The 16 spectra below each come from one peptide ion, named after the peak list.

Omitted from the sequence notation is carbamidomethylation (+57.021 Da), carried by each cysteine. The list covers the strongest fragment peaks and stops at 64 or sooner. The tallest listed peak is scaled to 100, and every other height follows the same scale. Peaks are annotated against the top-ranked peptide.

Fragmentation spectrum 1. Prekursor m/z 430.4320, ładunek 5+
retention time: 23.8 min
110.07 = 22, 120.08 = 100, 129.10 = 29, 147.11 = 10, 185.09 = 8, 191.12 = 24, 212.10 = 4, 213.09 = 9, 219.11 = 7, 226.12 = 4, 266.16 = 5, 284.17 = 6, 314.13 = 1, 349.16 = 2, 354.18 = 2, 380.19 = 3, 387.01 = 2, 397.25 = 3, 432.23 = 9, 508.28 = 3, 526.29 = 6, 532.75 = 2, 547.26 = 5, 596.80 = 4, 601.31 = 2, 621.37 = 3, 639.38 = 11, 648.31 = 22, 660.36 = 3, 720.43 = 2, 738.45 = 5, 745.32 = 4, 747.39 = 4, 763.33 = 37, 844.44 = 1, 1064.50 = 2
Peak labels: 110.07 (H immonium), 120.08 (F immonium), 129.10 (y1-H2O+), 147.11 (y1+), 191.12 (a2+), 212.10 (internal PN), 219.11 (b2+), 266.16 (y2-H2O+), 284.17 (y2+), 349.16 (internal PNH), 380.19 (internal ELH), 397.25 (y3+), 508.28 (y4-H2O+), 526.29 (y4+), 621.37 (y5-H2O+), 639.38 (y5+), 720.43 (y6-H2O+), 738.45 (y6+)
First choice: FAPNHTKELEDKVIELHK
How sure: very likely, 90%
Theoretical neutral mass: 2147.1375 Da; Matched intensity: 67%; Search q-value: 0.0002; Protein's organism: Homo sapiens; Measured neutral mass: 2147.124 Da

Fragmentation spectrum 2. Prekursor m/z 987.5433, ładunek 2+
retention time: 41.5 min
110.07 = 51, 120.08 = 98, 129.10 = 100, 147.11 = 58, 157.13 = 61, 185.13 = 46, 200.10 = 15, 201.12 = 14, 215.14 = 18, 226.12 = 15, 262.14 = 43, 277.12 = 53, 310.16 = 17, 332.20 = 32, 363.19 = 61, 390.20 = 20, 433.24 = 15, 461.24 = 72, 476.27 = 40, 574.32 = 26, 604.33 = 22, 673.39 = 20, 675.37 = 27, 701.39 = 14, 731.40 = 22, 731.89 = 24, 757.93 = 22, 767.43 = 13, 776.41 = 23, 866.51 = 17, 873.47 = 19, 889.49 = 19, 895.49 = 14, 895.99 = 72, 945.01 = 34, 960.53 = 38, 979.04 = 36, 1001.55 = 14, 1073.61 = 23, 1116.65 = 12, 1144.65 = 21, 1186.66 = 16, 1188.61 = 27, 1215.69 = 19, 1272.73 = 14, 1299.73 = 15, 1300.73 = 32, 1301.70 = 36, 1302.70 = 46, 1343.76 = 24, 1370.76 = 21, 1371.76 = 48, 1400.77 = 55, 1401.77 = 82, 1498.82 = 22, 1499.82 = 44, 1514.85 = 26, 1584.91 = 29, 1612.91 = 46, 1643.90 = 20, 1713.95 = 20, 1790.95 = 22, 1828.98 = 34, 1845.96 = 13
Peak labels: 120.08 (F immonium), 129.10 (y1-H2O+), 147.11 (y1+), 157.13 (a2+), 185.13 (b2+), 200.10 (internal AQ), 215.14 (internal LT), 262.14 (y2+), 277.12 (internal FE), 332.20 (b3+), 363.19 (y3+), 390.20 (internal IFE), 433.24 (a4+), 461.24 (b4+), 476.27 (y4+), 574.32 (b5+), 604.33 (y5+), 673.39 (b6+), 675.37 (y6+), 895.49 (y15++), 1188.61 (y10+), 1299.73 (b11+), 1301.70 (y11+), 1302.70 (y11+ M+1), 1370.76 (b12+), 1400.77 (y12+), 1401.77 (y12+ M+1), 1498.82 (b13+)
First choice: AIFEIVLNRGWAQLTDK
How sure: near certain, 99%
Theoretical neutral mass: 1973.0734 Da; Matched intensity: 55%; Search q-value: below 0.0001; Protein's organism: Homo sapiens; Measured neutral mass: 1973.072 Da

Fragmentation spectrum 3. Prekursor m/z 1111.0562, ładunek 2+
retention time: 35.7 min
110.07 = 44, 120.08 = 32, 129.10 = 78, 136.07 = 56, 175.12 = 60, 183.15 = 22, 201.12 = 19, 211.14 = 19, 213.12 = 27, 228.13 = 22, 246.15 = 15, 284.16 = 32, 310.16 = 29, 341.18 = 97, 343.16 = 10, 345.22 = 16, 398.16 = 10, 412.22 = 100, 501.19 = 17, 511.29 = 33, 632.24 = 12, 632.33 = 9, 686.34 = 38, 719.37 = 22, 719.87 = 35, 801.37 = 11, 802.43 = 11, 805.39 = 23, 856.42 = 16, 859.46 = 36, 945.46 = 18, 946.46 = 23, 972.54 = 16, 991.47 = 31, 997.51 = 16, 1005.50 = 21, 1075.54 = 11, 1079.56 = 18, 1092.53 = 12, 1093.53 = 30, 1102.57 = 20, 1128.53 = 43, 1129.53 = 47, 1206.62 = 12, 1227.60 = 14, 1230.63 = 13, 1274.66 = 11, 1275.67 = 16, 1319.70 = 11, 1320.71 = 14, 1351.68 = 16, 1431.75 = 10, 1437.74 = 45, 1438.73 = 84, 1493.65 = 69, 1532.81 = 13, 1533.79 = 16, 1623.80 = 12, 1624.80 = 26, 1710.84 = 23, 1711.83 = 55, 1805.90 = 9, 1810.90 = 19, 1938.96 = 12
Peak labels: 110.07 (H immonium), 175.12 (y1+), 213.12 (b2+), 228.13 (internal VAG), 284.16 (b3+), 341.18 (b4+), 412.22 (b5+), 511.29 (b6+), 719.37 (y11++), 719.87 (y11++ M+1), 805.39 (y6+), 991.47 (y7+), 1128.53 (y8+), 1129.53 (y8+ M+1), 1227.60 (y9+), 1230.63 (b13+), 1437.74 (y11+), 1623.80 (y13+), 1710.84 (y14+)
First choice: (ac)-AVAGAVSGEPLVHWCTQQLR
How sure: near certain, 99%
Theoretical neutral mass: 2220.1110 Da; Matched intensity: 41%; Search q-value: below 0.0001; Protein's organism: Homo sapiens; Measured neutral mass: 2220.098 Da

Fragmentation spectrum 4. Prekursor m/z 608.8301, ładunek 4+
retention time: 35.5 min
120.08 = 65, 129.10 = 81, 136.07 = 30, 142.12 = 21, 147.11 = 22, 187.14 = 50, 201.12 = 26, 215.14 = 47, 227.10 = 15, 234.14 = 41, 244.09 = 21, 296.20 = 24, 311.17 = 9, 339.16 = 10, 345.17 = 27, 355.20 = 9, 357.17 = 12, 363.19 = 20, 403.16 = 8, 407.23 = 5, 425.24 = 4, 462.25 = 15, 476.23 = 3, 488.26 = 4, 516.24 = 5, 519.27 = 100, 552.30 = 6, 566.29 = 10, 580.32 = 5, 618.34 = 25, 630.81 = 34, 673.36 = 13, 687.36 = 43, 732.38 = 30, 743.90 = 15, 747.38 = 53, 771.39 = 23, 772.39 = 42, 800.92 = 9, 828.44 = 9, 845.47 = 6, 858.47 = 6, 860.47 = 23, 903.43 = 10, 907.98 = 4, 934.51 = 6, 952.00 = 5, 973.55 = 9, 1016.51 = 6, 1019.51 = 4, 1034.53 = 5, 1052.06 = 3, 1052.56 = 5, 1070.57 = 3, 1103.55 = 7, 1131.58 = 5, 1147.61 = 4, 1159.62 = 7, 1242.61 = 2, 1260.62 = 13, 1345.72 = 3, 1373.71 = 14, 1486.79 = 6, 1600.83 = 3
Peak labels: 120.08 (F immonium), 129.10 (y1-H2O+), 147.11 (y1+), 187.14 (a2+), 215.14 (b2+), 227.10 (internal PE), 234.14 (y2+), 345.17 (y3-H2O+), 355.20 (internal PEK), 363.19 (y3+), 403.16 (internal CLE), 462.25 (y4+), 516.24 (internal LCLE), 519.27 (y5+), 552.30 (b5-NH3+), 618.34 (y6+), 673.36 (b11++), 732.38 (y7+), 828.44 (y8-NH3+), 845.47 (y8+), 907.98 (b15++), 1052.06 (y18-H2O++), 1052.56 (y18-NH3++), 1070.57 (y10-NH3+), 1345.72 (b11+)
First choice: LTPEKFDKLCLELLNVGVESK
How sure: near certain, 99%
Theoretical neutral mass: 2431.3032 Da; Matched intensity: 53%; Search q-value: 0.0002; Protein's organism: Homo sapiens; Measured neutral mass: 2431.291 Da

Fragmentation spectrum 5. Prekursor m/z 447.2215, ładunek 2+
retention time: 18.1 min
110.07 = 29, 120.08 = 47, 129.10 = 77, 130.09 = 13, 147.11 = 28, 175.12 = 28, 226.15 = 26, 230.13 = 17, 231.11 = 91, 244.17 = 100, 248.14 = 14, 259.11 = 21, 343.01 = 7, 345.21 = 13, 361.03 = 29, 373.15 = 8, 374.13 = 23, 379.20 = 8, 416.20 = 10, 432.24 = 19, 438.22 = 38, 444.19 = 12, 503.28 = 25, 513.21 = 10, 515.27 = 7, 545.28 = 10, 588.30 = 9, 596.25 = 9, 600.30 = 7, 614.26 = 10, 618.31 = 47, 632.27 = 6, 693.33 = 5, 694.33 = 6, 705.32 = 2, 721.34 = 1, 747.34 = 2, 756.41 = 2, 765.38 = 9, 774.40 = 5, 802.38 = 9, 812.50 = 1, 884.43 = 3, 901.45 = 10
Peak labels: 120.08 (F immonium), 129.10 (y1-H2O+), 130.09 (y1-NH3+), 147.11 (y1+), 226.15 (y2-H2O+), 244.17 (y2+), 248.14 (a2+), 259.11 (b2-NH3+), 345.21 (y3+), 373.15 (b3-H2O+), 374.13 (b3-NH3+), 432.24 (y4+), 438.22 (precursor-H2O++), 444.19 (b4-H2O+), 503.28 (y5+), 600.30 (y6-H2O+), 618.31 (y6+), 632.27 (b6-H2O+), 765.38 (y7+)
First choice: QFDASTPK
How sure: near certain, 99%
Theoretical neutral mass: 892.4290 Da; Matched intensity: 63%; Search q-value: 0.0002; Protein's organism: Homo sapiens; Measured neutral mass: 892.428 Da

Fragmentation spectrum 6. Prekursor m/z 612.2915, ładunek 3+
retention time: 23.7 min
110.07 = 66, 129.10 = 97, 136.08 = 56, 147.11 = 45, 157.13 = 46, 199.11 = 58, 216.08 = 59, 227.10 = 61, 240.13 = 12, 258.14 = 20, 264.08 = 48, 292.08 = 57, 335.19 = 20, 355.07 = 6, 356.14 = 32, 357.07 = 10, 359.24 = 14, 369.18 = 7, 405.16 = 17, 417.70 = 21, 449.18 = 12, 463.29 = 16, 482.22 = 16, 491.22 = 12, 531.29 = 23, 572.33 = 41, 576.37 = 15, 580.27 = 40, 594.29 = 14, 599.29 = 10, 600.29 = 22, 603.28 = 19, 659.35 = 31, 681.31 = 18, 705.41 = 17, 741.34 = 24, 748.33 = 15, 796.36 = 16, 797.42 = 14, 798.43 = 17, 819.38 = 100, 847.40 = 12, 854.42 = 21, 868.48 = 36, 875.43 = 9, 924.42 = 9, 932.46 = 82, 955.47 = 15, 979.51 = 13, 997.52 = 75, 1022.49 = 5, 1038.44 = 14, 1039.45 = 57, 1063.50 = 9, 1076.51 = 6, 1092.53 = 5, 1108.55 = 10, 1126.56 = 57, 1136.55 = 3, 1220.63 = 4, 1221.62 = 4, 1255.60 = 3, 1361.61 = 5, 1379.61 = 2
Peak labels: 110.07 (H immonium), 129.10 (y1-H2O+), 136.08 (Y immonium), 147.11 (y1+), 258.14 (y2-NH3+), 449.18 (b4-H2O+), 482.22 (b8-H2O++), 491.22 (b8++), 580.27 (b5+), 594.29 (y5-H2O+), 603.28 (b10-H2O++), 741.34 (y6+), 854.42 (y7+), 955.47 (y8+), 1076.51 (b9-H2O+), 1092.53 (y9+), 1255.60 (y10+), 1379.61 (b12-H2O+)
First choice: EAEHLYHTLESSYQK
How sure: very likely, 90%
Theoretical neutral mass: 1833.8533 Da; Matched intensity: 28%; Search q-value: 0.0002; Protein's organism: Homo sapiens; Measured neutral mass: 1833.853 Da

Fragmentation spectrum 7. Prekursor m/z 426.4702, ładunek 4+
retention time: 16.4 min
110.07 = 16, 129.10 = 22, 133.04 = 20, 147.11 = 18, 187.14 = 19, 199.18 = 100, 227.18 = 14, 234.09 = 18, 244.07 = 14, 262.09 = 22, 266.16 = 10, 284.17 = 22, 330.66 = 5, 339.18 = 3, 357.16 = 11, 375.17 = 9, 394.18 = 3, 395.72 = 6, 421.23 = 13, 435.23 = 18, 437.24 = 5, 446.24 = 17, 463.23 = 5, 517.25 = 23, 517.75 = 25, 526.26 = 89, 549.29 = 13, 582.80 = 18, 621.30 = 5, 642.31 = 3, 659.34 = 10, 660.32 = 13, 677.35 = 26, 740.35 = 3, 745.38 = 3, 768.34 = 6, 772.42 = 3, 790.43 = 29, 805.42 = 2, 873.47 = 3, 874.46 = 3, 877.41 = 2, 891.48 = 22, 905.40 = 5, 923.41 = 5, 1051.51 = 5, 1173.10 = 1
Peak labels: 110.07 (H immonium), 147.11 (y1+), 284.17 (y2+), 330.66 (b7-NH3++), 339.18 (b7++), 437.24 (b9-H2O++), 446.24 (b9++), 463.23 (y7++), 517.25 (b10-H2O++), 517.75 (b10-NH3++), 526.26 (b10++), 659.34 (b7-H2O+), 660.32 (b7-NH3+), 677.35 (b7+), 873.47 (b9-H2O+), 874.46 (b9-NH3+), 891.48 (b9+), 1051.51 (b10+)
First choice: KFGGSLSTICPRDHK
How sure: very likely, 90%
Theoretical neutral mass: 1701.8621 Da; Matched intensity: 44%; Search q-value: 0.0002; Protein's organism: Homo sapiens; Measured neutral mass: 1701.852 Da

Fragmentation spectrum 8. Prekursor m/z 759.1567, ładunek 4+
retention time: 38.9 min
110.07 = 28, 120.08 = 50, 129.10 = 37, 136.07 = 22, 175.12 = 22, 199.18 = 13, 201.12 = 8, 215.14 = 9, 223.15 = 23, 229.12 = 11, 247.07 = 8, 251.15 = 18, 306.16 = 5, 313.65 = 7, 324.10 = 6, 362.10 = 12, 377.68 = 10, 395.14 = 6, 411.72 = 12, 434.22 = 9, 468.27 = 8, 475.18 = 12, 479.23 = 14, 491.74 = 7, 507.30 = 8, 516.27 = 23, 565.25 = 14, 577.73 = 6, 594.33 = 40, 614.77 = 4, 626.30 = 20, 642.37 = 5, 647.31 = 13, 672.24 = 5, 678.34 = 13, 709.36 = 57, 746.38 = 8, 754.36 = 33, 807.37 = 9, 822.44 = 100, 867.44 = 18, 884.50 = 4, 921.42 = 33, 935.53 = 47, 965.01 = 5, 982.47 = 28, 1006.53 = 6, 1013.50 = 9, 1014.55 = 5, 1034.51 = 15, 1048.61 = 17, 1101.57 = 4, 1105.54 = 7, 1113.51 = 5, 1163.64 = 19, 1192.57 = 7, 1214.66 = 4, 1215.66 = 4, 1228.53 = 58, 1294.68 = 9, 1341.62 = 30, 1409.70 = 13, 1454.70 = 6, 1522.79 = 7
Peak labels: 120.08 (F immonium), 129.10 (y1-H2O+), 516.27 (y6+), 642.37 (b5+), 647.31 (y7+), 746.38 (y8+), 884.50 (b7+), 965.01 (b17++), 1006.53 (y10+), 1014.55 (b18++)
First choice: FRPLQLETINVTMAGKEVFLVMPTGGGK
How sure: very likely, 90%
Theoretical neutral mass: 3032.6191 Da; Matched intensity: 14%; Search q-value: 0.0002; Protein's organism: Homo sapiens; Measured neutral mass: 3032.598 Da

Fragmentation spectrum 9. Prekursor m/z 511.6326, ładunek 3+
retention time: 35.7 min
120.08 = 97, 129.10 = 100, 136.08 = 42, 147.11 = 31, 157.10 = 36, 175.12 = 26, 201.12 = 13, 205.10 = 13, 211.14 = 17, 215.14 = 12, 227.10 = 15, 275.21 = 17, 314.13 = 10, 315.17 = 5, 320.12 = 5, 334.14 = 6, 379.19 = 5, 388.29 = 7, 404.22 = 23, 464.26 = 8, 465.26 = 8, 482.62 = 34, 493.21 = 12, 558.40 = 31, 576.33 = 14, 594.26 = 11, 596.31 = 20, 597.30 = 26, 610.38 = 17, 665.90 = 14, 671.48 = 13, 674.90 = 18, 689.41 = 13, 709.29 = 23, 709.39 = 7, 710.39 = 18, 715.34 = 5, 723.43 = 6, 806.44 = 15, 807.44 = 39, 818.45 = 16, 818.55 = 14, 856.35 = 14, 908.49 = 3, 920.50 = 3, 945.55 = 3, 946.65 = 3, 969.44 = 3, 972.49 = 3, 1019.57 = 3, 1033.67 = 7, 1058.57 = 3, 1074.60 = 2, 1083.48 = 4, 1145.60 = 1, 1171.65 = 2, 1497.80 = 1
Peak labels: 120.08 (F immonium), 129.10 (y1-H2O+), 147.11 (y1+), 157.10 (a2+), 275.21 (y2+), 314.13 (b3+), 388.29 (y3+), 482.62 (y12+++), 558.40 (y5+), 610.38 (y10++), 665.90 (y11-H2O++), 671.48 (y6+), 674.90 (y11++), 715.34 (b6+), 723.43 (y12++), 818.55 (y7+), 946.65 (y8+), 1033.67 (y9+), 1145.60 (b10+)
First choice: SPEWSKFLGLIKK
How sure: near certain, 99%
Theoretical neutral mass: 1531.8762 Da; Matched intensity: 51%; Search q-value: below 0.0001; Protein's organism: Homo sapiens; Measured neutral mass: 1531.876 Da

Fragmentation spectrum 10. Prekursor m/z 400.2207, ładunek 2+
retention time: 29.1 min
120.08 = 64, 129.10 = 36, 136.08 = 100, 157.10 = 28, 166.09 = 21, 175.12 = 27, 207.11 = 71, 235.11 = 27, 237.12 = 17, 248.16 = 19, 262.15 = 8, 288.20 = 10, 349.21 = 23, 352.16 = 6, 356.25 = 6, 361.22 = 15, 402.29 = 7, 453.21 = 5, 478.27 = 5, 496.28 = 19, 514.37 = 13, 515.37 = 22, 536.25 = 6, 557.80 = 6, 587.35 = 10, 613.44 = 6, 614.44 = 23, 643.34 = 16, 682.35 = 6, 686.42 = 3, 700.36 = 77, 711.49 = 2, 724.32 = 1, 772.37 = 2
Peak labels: 120.08 (F immonium), 129.10 (a2+), 157.10 (b2+), 248.16 (y2+), 349.21 (y3+), 352.16 (internal GFF), 453.21 (internal GFFT), 478.27 (y4-H2O+), 496.28 (y4+), 643.34 (y5+), 682.35 (y6-H2O+), 700.36 (y6+)
First choice: VGFFTTK
How sure: near certain, 99%
Theoretical neutral mass: 798.4276 Da; Matched intensity: 43%; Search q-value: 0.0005; Protein's organism: Homo sapiens; Measured neutral mass: 798.427 Da

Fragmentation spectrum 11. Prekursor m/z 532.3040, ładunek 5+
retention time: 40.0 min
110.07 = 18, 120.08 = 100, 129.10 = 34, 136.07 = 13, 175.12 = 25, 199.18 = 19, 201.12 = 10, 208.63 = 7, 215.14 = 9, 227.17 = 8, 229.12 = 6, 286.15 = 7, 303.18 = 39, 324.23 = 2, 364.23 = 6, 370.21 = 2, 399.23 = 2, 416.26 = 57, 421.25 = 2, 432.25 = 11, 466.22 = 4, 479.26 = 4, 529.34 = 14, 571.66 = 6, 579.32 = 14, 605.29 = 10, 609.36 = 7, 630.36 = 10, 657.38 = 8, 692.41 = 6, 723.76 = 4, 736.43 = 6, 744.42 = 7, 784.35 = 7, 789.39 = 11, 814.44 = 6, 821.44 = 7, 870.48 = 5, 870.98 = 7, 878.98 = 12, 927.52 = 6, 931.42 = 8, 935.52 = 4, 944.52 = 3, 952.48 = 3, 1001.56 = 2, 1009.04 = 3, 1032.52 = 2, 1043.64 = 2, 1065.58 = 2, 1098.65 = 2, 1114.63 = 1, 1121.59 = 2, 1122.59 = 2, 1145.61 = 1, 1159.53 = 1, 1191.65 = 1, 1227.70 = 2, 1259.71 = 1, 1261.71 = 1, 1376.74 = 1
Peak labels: 110.07 (H immonium), 120.08 (F immonium), 136.07 (Y immonium), 175.12 (y1+), 199.18 (a2+), 208.63 (y3++), 227.17 (b2+), 286.15 (y2-NH3+), 303.18 (y2+), 324.23 (internal PLL), 364.23 (b3+), 399.23 (y3-NH3+), 416.26 (y3+), 479.26 (b4+), 529.34 (y4+), 789.39 (b6+), 870.48 (b14++), 870.98 (b14++ M+1)
First choice: ILHDFYIEKEKPLLIFEILQR
How sure: very likely, 90%
Theoretical neutral mass: 2656.4992 Da; Matched intensity: 59%; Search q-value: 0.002; Protein's organism: Homo sapiens; Measured neutral mass: 2656.484 Da

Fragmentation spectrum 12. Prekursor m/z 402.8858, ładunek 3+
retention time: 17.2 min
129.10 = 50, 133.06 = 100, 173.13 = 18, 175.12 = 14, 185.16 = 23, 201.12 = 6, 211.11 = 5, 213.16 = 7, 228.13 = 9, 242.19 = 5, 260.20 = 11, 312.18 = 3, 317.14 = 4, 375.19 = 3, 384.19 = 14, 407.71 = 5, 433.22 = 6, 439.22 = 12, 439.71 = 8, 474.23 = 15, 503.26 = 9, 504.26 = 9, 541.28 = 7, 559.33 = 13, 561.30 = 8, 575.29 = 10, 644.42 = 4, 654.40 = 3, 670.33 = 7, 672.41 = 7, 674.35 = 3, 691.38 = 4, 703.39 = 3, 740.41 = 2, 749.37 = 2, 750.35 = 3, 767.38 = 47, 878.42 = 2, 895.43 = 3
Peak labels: 129.10 (y1-H2O+), 242.19 (y2-H2O+), 260.20 (y2+), 407.71 (b7-H2O++), 433.22 (b3+), 474.23 (b8++), 504.26 (b4+), 575.29 (b5+), 703.39 (b6+)
First choice: RFEAAKEDLK
How sure: very likely, 90%
Theoretical neutral mass: 1205.6404 Da; Matched intensity: 25%; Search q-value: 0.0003; Protein's organism: Homo sapiens; Measured neutral mass: 1205.636 Da
Likely co-fragmented peptide: IVVQPETQHR, charge 3, m/z 402.89; its peaks: 175.12 (y1+), 213.16 (b2+), 312.18 (y2+), 541.28 (y4+), 670.33 (y5+), 767.38 (y6+), 895.43 (y7+)

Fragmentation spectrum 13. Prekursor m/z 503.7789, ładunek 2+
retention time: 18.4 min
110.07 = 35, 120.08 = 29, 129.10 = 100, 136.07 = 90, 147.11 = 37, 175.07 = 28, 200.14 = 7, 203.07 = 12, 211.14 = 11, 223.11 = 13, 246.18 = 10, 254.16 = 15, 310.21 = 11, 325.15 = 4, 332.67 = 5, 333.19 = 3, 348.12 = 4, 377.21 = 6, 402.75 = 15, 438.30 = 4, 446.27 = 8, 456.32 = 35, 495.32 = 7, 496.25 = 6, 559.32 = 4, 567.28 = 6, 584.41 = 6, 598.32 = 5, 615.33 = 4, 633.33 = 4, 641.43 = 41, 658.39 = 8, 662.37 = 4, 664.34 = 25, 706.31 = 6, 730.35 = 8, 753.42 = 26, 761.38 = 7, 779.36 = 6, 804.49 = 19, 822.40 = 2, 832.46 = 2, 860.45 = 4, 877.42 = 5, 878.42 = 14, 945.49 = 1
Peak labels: 129.10 (y1-H2O+), 136.07 (Y immonium), 147.11 (y1+), 175.07 (a2+), 203.07 (b2+), 211.14 (internal PL), 246.18 (y2+), 310.21 (internal PLV), 348.12 (b3-H2O+), 402.75 (y7++), 438.30 (y4-H2O+), 446.27 (y8++), 456.32 (y4+), 584.41 (y5+), 641.43 (y6+), 761.38 (b7+), 804.49 (y7+), 860.45 (b8+)
First choice: DSYGKPLVK
How sure: near certain, 99%
Theoretical neutral mass: 1005.5495 Da; Matched intensity: 63%; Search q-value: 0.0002; Protein's organism: Homo sapiens; Measured neutral mass: 1005.543 Da

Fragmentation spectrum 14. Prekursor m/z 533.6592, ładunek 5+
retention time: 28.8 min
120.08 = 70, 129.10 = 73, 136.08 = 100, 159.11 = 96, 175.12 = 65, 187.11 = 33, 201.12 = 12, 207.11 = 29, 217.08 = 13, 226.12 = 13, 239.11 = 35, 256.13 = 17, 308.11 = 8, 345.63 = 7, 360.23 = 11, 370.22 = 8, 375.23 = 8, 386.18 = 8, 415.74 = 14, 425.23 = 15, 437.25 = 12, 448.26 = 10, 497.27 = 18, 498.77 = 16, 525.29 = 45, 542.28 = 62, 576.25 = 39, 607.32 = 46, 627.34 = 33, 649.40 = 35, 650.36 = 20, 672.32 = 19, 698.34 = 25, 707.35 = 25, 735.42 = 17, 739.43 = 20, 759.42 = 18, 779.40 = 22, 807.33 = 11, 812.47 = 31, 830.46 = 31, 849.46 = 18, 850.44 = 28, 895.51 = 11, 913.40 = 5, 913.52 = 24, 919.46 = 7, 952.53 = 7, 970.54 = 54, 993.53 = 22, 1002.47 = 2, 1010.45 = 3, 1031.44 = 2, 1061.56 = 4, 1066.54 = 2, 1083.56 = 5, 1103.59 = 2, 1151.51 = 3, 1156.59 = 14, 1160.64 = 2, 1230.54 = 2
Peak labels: 120.08 (F immonium), 136.08 (Y immonium), 175.12 (y1+), 239.11 (b2+), 386.18 (b3+), 425.23 (y7++), 498.77 (y8++), 542.28 (y9++), 576.25 (b9++), 607.32 (y5+), 627.34 (y11++), 735.42 (y6+), 807.33 (b6+), 849.46 (y7+), 1083.56 (y9+), 1151.51 (b9+), 1230.54 (b10-H2O+)
First choice: THFEYEKESPYGLSFNKGEVFR
How sure: near certain, 99%
Theoretical neutral mass: 2663.2656 Da; Matched intensity: 39%; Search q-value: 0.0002; Protein's organism: Homo sapiens; Measured neutral mass: 2663.260 Da

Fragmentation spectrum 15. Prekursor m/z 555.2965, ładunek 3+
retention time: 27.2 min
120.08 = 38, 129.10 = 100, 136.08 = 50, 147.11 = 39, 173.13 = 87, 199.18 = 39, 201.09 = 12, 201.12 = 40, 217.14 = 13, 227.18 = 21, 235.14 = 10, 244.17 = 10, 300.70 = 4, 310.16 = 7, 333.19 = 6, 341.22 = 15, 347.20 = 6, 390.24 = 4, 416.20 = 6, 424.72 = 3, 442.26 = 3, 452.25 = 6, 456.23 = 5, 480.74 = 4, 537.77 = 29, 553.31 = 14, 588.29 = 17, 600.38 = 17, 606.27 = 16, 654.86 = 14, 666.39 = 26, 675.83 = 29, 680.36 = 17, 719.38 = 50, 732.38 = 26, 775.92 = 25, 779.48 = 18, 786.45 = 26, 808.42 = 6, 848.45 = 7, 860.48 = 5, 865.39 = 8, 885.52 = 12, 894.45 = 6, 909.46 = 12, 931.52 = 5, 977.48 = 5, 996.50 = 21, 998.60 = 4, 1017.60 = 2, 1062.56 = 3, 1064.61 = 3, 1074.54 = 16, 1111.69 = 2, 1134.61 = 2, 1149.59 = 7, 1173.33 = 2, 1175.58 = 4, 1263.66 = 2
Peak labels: 136.08 (Y immonium), 199.18 (a2+), 227.18 (b2+), 390.24 (b3+), 424.72 (y7++), 537.77 (y9++), 588.29 (y10++), 848.45 (y7+), 977.48 (y8+), 1074.54 (y9+), 1175.58 (y10+)
First choice: LLYVTPEKICASNR
How sure: very likely, 90%
Theoretical neutral mass: 1662.8763 Da; Matched intensity: 20%; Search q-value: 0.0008; Protein's organism: Homo sapiens; Measured neutral mass: 1662.868 Da

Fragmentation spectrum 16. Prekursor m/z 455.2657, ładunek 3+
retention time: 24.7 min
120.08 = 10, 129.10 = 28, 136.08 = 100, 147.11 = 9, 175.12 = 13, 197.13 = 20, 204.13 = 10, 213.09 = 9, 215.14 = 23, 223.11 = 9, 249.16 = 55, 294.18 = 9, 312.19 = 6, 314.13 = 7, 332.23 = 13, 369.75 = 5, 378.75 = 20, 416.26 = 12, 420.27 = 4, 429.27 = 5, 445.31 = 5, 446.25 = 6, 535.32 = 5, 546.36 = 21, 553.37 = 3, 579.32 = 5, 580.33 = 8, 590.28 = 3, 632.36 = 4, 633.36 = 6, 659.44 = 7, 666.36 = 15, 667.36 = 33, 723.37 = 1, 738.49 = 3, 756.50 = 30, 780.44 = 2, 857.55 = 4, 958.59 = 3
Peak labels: 129.10 (y1-H2O+), 136.08 (Y immonium), 147.11 (y1+), 197.13 (internal LT-H2O), 204.13 (y2+), 215.14 (internal LT), 249.16 (a2+), 294.18 (internal TPL-H2O), 312.19 (internal TPL), 332.23 (y3+), 369.75 (y7-H2O++), 378.75 (y7++), 420.27 (y8-H2O++), 429.27 (y8++), 445.31 (y4+), 535.32 (y10-H2O++), 546.36 (y5+), 553.37 (internal PLTIK), 590.28 (b5-H2O+), 659.44 (y6+), 738.49 (y7-H2O+), 756.50 (y7+), 857.55 (y8+), 958.59 (y9+)
First choice: YIETTPLTIKGK
How sure: near certain, 99%
Theoretical neutral mass: 1362.7759 Da; Matched intensity: 74%; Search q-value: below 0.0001; Protein's organism: Homo sapiens; Measured neutral mass: 1362.775 Da

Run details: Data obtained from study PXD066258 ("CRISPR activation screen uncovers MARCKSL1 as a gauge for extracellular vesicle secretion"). Origin (species): Homo sapiens. Peptides were produced with trypsin as the protease. MS/MS fragmentation: HCD.